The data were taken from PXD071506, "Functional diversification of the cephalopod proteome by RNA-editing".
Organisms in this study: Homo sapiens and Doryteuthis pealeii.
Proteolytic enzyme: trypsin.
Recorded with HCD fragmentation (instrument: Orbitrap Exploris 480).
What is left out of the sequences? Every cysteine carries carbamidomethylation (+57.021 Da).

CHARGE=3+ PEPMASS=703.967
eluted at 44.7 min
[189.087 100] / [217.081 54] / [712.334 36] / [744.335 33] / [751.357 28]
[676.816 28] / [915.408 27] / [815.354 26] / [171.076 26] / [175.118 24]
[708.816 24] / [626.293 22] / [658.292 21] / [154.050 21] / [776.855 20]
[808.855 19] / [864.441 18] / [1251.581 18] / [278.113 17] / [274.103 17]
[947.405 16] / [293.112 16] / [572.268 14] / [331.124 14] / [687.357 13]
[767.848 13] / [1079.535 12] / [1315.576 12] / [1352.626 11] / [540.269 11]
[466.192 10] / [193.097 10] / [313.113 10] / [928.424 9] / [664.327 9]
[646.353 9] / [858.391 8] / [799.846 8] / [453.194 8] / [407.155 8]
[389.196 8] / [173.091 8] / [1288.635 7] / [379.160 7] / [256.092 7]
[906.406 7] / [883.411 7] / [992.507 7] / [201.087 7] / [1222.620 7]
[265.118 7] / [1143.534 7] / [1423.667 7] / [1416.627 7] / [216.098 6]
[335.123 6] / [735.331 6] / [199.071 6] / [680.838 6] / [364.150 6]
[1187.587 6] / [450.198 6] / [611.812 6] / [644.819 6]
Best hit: SEGGYEATGDSQISM[+15.9949]KM[+15.9949]MR
Probability correct: 0.50
Lower-ranked matches: SEGGYEATGDSQISM[+15.9949]KMM[+15.9949]R - 0.45
Protein match: 70 kDa neurofilament protein (Q01241); Residues: 476-494
Annotated peaks, assuming the first:
[189.087 100] a(2) / [217.081 54] b(2) / [712.334 36] y(13)-CH4SO²⁺ / [744.335 33] y(13)²⁺ / [751.357 28] y(6)-CH4SO
[676.816 28] y(12)-CH4SO²⁺ / [915.408 27] y(17)-CH4SO²⁺ / [815.354 26] y(6) / [171.076 26] ? / [175.118 24] y(1)
[708.816 24] y(12)²⁺ / [626.293 22] y(11)-CH4SO²⁺ / [658.292 21] y(11)²⁺ / [154.050 21] ? / [776.855 20] y(14)-CH4SO²⁺
[808.855 19] y(14)²⁺ / [864.441 18] y(7)-CH4SO / [1251.581 18] y(11)-CH4SO / [278.113 17] int. GGY / [274.103 17] b(3)
[947.405 16] y(17)²⁺ / [293.112 16] int. YE / [572.268 14] y(9)²⁺ / [331.124 14] b(4) / [687.357 13] ?
[767.848 13] ? / [1079.535 12] y(9)-CH4SO / [1315.576 12] y(11) / [1352.626 11] y(12)-CH4SO / [540.269 11] y(9)-CH4SO²⁺
[466.192 10] ? / [193.097 10] ? / [313.113 10] b(4)-H2O / [928.424 9] ? / [664.327 9] y(5)-CH4SO
[646.353 9] ? / [858.391 8] ? / [799.846 8] y(14)-H2O²⁺ / [453.194 8] y(3) / [407.155 8] int. EGGY
[389.196 8] y(3)-CH4SO / [173.091 8] int. AT / [1288.635 7] ? / [379.160 7] ? / [256.092 7] b(3)-H2O
[906.406 7] ? / [883.411 7] ? / [992.507 7] ? / [201.087 7] int. EA / [1222.620 7] ?
[265.118 7] int. YE-CO / [1143.534 7] y(9) / [1423.667 7] y(13)-CH4SO / [1416.627 7] y(12) / [216.098 6] int. SQ
[335.123 6] ? / [735.331 6] y(13)-H2O²⁺ / [199.071 6] b(2)-H2O / [680.838 6] ? / [364.150 6] int. YEA
[1187.587 6] ? / [450.198 6] ? / [611.812 6] ? / [644.819 6] ?